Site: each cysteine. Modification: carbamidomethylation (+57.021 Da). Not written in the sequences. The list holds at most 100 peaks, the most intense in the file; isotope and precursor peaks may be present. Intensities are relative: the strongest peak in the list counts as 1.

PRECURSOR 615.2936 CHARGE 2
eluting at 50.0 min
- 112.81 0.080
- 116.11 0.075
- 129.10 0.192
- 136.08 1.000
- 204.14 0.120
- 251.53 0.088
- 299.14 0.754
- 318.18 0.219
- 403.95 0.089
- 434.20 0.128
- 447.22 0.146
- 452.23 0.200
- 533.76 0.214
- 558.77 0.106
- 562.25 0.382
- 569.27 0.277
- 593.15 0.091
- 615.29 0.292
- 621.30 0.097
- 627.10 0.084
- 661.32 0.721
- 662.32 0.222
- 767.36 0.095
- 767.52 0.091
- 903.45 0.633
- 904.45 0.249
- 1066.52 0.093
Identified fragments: 204.14: y2, 318.18: y3, 447.22: y4, 562.25: y5, 661.32: y6, 903.45: y7, 452.23: y7 2+, 1066.52: y8, 533.76: y8 2+, 569.27: b3, 129.10: y1-H2O, 299.14: a2, 615.29: parent 2+, 136.08: imm(Y), 662.32: y6 13C, 904.45: y7 13C
Possible sequences:
1) YYK[GG]VDENGK - 0.99
PTMs: a diglycine remnant of ubiquitin on K3
Theoretical neutral mass: 1228.5724 Da
Bond coverage: 7 of 8
Source protein: Ubiquitin-ribosomal protein eS31 fusion protein (RPS27A, P62979)
Position in protein: 105-113
Precursor neutral mass: 1228.573 Da
Residues whose order the peaks leave open: G8-K9

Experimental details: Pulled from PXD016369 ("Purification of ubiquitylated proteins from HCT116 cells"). Species: Homo sapiens. Conditions of this sample: strain: HCT116; material: cells; health: colon carcinoma; treatment: untreated; dose: 0 M; time: 0 min; extract: di-Gly peptide enrichment of TUBE-captured ubiquitylated proteins. Protein cleavage by trypsin. Instrument | Q Exactive.